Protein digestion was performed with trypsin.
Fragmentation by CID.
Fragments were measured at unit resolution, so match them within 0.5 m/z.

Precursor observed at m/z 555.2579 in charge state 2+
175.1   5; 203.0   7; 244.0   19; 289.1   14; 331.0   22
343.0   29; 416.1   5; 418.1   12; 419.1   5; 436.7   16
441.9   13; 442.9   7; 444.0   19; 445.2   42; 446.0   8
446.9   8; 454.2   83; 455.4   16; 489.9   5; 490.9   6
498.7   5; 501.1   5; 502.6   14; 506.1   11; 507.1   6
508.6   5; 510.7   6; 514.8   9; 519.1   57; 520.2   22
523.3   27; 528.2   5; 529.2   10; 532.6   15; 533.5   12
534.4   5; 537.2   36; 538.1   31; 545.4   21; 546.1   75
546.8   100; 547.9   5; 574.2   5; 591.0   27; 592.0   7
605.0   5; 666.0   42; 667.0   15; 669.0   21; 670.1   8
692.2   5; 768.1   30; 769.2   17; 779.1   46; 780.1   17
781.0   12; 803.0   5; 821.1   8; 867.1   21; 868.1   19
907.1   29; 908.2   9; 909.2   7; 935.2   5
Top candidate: AMQLM(ox)TENR (confident, 99%)
Mods: oxidation on M5 | Molecular formula: C43H76N14O16S2 | Precursor error: +0.7 ppm | Intensity explained: 46% | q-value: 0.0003 | Measured neutral mass: 1108.501 Da | Residues the ladder does not order: A1-M2
Fragment matches: 203.0 b2; 289.1 y2; 331.0 b3; 418.1 y3; 419.1 y3 M+1; 444.0 b4; 454.2 y7++; 501.1 y4-H2O; 519.1 y4; 520.2 y4 M+1; 546.1 precursor-H2O++; 574.2 b5-NH3; 591.0 b5; 592.0 b5 M+1; 666.0 y5; 667.0 y5 M+1; 692.2 b6; 779.1 y6; 780.1 y6 M+1; 803.0 b7-H2O; 821.1 b7; 907.1 y7; 908.2 y7 M+1; 935.2 b8